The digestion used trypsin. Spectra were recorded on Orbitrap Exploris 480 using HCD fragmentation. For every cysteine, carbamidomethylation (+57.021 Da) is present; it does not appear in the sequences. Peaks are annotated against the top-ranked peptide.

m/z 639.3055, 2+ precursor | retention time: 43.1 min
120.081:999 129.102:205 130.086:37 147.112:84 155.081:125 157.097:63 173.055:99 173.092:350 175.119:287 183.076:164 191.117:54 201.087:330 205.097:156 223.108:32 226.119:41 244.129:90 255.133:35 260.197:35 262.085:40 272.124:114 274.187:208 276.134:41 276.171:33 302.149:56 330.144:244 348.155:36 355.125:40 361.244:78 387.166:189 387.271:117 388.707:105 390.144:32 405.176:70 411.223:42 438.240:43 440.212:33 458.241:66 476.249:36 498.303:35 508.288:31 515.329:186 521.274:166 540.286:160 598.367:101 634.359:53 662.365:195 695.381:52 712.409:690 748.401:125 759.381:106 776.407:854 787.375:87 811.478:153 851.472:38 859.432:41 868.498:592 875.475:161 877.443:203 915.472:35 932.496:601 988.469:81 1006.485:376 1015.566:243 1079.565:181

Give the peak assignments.
147.11  y1 +K
260.20  y2 +L
361.24  y3 +T
521.27  y4 +C
634.36  y5 +I
748.40  y6 +N
877.44  y7 +E
1006.49  y8 +E
173.06  b2 +N(deam)G
272.12  b3 +V
129.10  y1-H2O
130.09  y1-NH3
859.43  y7-H2O
988.47  y8-H2O
244.13  a3

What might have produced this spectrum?
N(deam)GVEENICTLK, 98%

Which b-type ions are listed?
b2 and b3.

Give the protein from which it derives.
Glycinin G4 (GY4, P02858, Glycine max), residues 378 to 388 (shared; other genes: 2).

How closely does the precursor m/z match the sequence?
Against the calculated m/z of 639.3057, the error is -0.4 ppm.

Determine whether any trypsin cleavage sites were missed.
Missed sites: 0.